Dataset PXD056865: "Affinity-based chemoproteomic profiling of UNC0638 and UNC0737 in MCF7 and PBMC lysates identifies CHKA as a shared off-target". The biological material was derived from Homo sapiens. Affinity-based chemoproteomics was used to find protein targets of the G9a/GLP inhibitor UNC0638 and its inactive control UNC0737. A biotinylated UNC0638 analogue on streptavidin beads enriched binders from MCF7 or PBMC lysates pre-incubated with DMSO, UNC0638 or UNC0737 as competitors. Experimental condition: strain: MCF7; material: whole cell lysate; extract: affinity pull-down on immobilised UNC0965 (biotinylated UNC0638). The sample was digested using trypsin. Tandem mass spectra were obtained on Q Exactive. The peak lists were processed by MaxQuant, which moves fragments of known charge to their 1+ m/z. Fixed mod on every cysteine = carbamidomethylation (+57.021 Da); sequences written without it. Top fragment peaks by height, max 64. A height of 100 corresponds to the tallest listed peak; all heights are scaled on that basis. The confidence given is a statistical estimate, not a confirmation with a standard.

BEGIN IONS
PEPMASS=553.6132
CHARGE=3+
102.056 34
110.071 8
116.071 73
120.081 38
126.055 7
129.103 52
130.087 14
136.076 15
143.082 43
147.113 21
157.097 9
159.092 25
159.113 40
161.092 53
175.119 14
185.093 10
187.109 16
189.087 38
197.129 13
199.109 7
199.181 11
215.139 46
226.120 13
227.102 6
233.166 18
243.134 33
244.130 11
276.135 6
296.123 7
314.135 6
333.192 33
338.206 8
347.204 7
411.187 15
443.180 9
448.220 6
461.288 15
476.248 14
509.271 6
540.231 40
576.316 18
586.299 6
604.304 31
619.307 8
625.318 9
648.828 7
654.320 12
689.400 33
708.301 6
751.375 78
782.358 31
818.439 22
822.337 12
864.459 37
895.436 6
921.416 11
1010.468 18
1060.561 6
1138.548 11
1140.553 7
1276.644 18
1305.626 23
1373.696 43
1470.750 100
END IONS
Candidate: STPPSEELELDKWK
Estimated probability: 0.99
Mods: none; Calculated monoisotopic mass: 1657.8199 Da; Precursor error: -1.3 ppm; Explained intensity: 44%; Cleavages seen: 10 of 13; Source protein: tRNA methyltransferase 10 homolog C (TRMT10C, Q7L0Y3); Protein positions: 54-67; Protein's organism: Homo sapiens; Specificity: one end was not made by the enzyme; Order not shown by the fragments: S1-T2, S5-E6, E7-L8
What each peak is: {"102.056": "immonium E", "129.103": "y_1-H2O", "130.087": "y_1-NH3", "147.113": "y_1", "159.092": "immonium W", "161.092": "a_2", "189.087": "b_2", "296.123": "int. PSE-H2O", "314.135": "int. PSE", "333.192": "y_2", "411.187": "int. PPSE", "443.180": "int. PSEE", "461.288": "y_3", "540.231": "int. PPSEE", "576.316": "y_4", "586.299": "y_9-H2O²⁺", "689.400": "y_5", "818.439": "y_6", "1060.561": "y_8", "1276.644": "y_10", "1373.696": "y_11", "1470.750": "y_12"}